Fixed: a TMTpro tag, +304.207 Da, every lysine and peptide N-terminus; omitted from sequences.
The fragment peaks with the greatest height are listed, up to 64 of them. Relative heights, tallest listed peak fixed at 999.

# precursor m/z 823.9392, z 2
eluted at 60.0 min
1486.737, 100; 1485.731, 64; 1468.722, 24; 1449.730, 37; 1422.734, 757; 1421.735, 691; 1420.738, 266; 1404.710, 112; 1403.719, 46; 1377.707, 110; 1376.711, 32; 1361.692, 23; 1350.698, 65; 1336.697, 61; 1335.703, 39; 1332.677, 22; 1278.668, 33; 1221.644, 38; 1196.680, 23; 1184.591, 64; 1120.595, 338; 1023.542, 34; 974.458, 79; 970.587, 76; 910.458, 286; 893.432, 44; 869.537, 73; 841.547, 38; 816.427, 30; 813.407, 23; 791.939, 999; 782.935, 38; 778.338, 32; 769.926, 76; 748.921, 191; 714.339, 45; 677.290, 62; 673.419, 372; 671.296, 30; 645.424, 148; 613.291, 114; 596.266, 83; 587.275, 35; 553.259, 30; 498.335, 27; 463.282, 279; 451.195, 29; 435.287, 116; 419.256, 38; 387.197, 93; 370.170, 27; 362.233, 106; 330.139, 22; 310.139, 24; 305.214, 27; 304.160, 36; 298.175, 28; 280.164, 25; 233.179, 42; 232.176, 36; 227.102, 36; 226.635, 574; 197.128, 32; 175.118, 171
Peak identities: 175.118 (y1); 304.160 (y2); 451.195 (y3); 677.290 (y5); 778.338 (y6); 974.458 (y8); 1184.591 (y10); 362.233 (b1); 463.282 (b2); 673.419 (b4); 869.537 (b6); 970.587 (b7); 1196.680 (b9); 387.197 (y3-64); 613.291 (y5-64); 714.339 (y6-64); 813.407 (y7-64); 910.458 (y8-64); 1023.542 (y9-64); 1120.595 (y10-64); 1221.644 (y11-64); 435.287 (a2); 645.424 (a4); 841.547 (a6); 791.939 (parent-64^2); 305.214 (intact tag)
Possible identities:
1) GTPLPVTPEM[+15.9949]ER - 99%
Modifications: oxidation on M10; Formula: C65[13C]7H120N16[15N]2O23S; Calculated mass: 1645.8670 Da; Intensity explained: 48%; Bonds covered: 8 of 11; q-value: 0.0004; Protein match: Nebulin (Neb, A0A571BF58); Protein's organism: Mus musculus; Observed mass: 1645.864 Da; Residues whose order the peaks leave open: P3-L4, P5-V6, P8-E9

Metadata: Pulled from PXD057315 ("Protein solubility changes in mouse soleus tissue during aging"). This one is from Mus musculus. The study examines how protein solubility changes in mouse soleus muscle during aging, profiling soluble and insoluble (insolubilome) protein fractions. Samples were multiplexed with 18-plex TMT, so each run holds a mix of conditions; the runs are basic pH reverse phase fractions of one TMT mix. The sample: run type: fraction series; material: soleus muscle; fraction: 54. Cleavage enzyme: trypsin. Fragmentation by HCD; spectra measured on Orbitrap Exploris 480.